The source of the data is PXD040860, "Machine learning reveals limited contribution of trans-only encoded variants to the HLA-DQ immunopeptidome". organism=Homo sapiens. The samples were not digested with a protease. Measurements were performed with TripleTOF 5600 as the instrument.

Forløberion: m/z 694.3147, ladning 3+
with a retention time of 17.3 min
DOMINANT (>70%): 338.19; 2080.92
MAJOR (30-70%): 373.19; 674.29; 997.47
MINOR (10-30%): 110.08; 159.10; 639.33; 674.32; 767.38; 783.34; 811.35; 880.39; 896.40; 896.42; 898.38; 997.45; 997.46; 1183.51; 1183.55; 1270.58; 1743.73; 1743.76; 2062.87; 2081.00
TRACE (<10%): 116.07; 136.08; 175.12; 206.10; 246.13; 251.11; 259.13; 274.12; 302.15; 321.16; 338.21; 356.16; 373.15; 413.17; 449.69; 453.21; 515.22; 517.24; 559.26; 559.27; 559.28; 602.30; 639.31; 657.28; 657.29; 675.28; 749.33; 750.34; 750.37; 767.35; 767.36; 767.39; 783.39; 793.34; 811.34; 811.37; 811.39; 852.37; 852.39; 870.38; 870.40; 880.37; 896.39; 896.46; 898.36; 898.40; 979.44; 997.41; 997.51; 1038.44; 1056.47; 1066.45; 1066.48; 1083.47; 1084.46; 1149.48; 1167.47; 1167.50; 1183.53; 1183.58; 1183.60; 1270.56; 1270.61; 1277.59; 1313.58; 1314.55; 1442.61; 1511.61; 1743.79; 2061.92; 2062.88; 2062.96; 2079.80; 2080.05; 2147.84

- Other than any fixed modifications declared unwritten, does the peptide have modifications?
  No reportable modification.

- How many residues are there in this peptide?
  A total of 16 residues.

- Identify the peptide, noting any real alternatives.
  RTDWDHSWTEQSVDYR
Estimated probability: 0.99

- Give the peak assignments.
  136.08 -> immonium Y, 175.12 -> y1, 246.13 -> int. SW-CO, 274.12 -> int. SW, 321.16 -> y2-NH3, 338.19 -> y2, 356.16 -> b3-NH3, 373.19 -> b3, 449.69 -> b7 2+, 453.21 -> y3, 559.26 -> b4, 639.31 -> y5, 657.28 -> b5-NH3, 674.29 -> b5, 750.34 -> y6-NH3, 767.38 -> y6, 793.34 -> b6-H2O, 811.35 -> b6, 870.38 -> a7, 880.37 -> b7-H2O, 896.42 -> y7, 898.38 -> b7, 979.44 -> y8-H2O, 997.46 -> y8, 1056.47 -> a8, 1066.45 -> b8-H2O, 1084.46 -> b8, 1167.50 -> b9-H2O, 1183.53 -> y9, 1270.58 -> y10, 1314.55 -> b10, 1442.61 -> b11, 1511.61 -> b12-H2O, 1743.73 -> b14, 2080.92 -> precursor

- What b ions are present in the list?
  b3, b4, b5, b6, b7, b8, b10, b11 and b14.

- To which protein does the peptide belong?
  Cytokine receptor common subunit gamma (IL2RG, P31785), residues 190 to 205.